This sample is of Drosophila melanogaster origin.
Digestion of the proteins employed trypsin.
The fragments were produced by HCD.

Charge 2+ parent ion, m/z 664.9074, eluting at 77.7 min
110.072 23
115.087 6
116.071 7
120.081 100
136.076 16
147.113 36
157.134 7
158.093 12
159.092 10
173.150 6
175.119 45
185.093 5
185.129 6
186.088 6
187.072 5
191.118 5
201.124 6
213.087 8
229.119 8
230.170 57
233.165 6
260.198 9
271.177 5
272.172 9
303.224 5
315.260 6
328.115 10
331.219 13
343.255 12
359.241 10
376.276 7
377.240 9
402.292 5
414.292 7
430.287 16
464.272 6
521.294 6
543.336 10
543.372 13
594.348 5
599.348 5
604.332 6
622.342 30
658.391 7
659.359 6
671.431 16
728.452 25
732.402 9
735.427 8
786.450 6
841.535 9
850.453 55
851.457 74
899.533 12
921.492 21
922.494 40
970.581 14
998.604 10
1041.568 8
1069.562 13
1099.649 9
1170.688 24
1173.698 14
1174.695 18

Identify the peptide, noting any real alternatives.
[+229.1629]-TVLQGLEALR - secure

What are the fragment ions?
whole tag: 230.170
y1: 175.119
b5: 728.452
b2: 430.287
b4: 671.431
b7: 970.581
b1: 331.219
b3: 543.372
y8: 899.533
y1-NH3: 158.093
y3: 359.241
y9: 998.604
b6: 841.535
y6: 658.391
y7: 786.450
a1: 303.224
y2-NH3: 271.177
a2: 402.292